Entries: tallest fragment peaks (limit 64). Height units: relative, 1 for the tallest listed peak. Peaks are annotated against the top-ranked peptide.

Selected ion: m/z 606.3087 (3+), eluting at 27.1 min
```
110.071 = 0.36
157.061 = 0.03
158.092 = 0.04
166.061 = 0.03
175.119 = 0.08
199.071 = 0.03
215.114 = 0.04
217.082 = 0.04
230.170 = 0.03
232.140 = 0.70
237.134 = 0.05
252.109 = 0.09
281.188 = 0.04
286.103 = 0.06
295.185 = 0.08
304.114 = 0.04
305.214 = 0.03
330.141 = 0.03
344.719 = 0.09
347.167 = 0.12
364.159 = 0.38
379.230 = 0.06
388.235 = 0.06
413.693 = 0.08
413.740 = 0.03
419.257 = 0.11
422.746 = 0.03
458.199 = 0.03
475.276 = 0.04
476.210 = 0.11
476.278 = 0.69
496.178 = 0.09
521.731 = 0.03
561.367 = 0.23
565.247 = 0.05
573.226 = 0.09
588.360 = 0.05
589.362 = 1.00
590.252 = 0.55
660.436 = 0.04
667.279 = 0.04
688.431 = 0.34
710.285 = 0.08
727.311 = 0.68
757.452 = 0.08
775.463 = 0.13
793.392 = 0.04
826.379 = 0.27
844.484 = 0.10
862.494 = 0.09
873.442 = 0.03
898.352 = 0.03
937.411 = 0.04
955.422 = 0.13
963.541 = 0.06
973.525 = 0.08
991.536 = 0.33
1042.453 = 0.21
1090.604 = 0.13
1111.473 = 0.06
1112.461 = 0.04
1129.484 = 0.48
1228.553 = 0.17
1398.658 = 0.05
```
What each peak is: y1 +R at 175.119, y2 +G at 232.140, y3 +D at 347.167, y4 +E at 476.210, y5 +N at 590.252, y6 +H at 727.311, y6²⁺ at 364.159, y7 +V at 826.379, y7²⁺ at 413.693, y8 +E at 955.422, y9 +S at 1042.453, y9²⁺ at 521.731, y10 +S at 1129.484, y10²⁺ at 565.247, y11 +V at 1228.553, y13 +GL at 1398.658, b1 +[+304.2071]-N at 419.257, b2 +G at 476.278, b3 +L at 589.362, b4 +V at 688.431, b5 +S at 775.463, b6 +S at 862.494, b7 +E at 991.536, b8 +V at 1090.604, b12²⁺ at 793.392, y1-NH3 at 158.092, y2-NH3 at 215.114, y3-NH3 at 330.141, y4-H2O at 458.199, y5-NH3 at 573.226, y6-NH3 at 710.285, y8-H2O at 937.411, y10-H2O at 1111.473, y10-NH3 at 1112.461, b5-H2O at 757.452, b6-H2O at 844.484, b7-H2O at 973.525, a3 at 561.367, a4 at 660.436, a7 at 963.541, int SE-H2O at 199.071, int SE at 217.082, int VH at 237.134, int HN at 252.109, int SSE-H2O at 286.103, int SSE at 304.114, int HNED at 496.178, imm H at 110.071, cleaved tag at 305.214
ID: [+304.2071]-NGLVSSEVHNEDGR
P(correct): 0.99
Formula: C68[13C]7H122N22[15N]2O28
Calculated monoisotopic mass: 1815.9036 Da
Mass error: +0.4 ppm
Explained intensity: 93%
Backbone bonds with an ion: 13 of 13
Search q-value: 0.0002
Taxon: Mus musculus

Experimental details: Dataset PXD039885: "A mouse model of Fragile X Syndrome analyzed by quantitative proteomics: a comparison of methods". Taxonomy: Mus musculus. Cleaved with trypsin. Fragmentation was carried out by HCD, with Orbitrap Eclipse as the instrument.